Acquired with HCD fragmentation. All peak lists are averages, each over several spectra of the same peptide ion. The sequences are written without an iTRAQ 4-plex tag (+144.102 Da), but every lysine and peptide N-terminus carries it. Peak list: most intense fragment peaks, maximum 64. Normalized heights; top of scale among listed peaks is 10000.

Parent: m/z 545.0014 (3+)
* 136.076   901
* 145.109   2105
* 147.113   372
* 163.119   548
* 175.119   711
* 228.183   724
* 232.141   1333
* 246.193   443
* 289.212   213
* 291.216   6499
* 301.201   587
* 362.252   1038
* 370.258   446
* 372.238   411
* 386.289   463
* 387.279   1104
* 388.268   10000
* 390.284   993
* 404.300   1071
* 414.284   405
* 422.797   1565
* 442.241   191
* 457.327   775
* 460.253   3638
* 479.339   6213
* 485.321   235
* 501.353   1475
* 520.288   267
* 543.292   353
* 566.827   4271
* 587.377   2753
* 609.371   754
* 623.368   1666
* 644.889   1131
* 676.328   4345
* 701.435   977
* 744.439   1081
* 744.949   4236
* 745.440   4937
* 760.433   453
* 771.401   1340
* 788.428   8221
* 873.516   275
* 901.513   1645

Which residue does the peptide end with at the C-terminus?
Lysine [K].

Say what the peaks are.
291.216 y1 +K
388.268 y2 +P
501.353 y3 +I
387.279 y4^2+ +K
422.797 y5^2+ +A
479.339 y6^2+ +I
587.377 y8^2+ +TD
644.889 y9^2+ +D
701.435 y10^2+ +I
232.141 b1 +S
460.253 b3 +ID
676.328 b5 +TD
566.827 b8^2+ +IAK
623.368 b9^2+ +I
370.258 y2-H2O
414.284 y5-NH3^2+
442.241 b3-H2O
543.292 b4-H2O
771.401 b6-H2O
386.289 internal KI
457.327 internal IAK
145.109 whole tag

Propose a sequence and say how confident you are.
SIDTDIAKIPK [0.99]

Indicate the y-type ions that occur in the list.
y1, y2, y3, y4, y5, y6, y8, y9 and y10.